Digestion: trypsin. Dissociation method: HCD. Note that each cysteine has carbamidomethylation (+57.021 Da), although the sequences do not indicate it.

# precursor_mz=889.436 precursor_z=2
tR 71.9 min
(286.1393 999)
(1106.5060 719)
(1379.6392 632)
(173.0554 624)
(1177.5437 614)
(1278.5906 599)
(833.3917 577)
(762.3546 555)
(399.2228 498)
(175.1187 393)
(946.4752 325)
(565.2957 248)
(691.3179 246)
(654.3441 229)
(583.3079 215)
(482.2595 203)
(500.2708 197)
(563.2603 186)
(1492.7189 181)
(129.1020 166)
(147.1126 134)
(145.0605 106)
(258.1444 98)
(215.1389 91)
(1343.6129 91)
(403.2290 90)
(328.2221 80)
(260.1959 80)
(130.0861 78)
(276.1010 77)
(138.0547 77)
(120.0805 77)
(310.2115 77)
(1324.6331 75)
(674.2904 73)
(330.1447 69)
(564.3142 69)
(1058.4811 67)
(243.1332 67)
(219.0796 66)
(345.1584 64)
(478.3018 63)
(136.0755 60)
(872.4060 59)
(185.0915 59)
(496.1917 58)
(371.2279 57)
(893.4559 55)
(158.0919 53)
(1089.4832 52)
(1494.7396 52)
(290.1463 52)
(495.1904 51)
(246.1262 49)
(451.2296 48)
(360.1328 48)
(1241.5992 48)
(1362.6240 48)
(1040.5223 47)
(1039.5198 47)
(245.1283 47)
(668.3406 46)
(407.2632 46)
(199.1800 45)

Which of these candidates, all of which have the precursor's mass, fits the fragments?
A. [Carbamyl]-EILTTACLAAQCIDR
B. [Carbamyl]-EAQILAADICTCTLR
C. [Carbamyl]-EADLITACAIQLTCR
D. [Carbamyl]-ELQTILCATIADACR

A

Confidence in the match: confident
Identified fragments:
145.06,a1
158.09,y1-NH3
173.06,b1
175.12,y1
215.14,int LT
258.14,a2
286.14,b2
290.15,y2
310.21,int ILT-H2O
328.22,int ILT
345.16,int ACL
360.13,int AQC
371.23,a3
399.22,b3
403.23,y3
482.26,b4-H2O
500.27,b4
563.26,y4
583.31,b5-H2O
654.34,b6-H2O
674.29,y5-NH3
691.32,y5
762.35,y6
833.39,y7
946.48,y8
1089.48,y9-NH3
1106.51,y9
1177.54,y10
1278.59,y11
1379.64,y12
1492.72,y13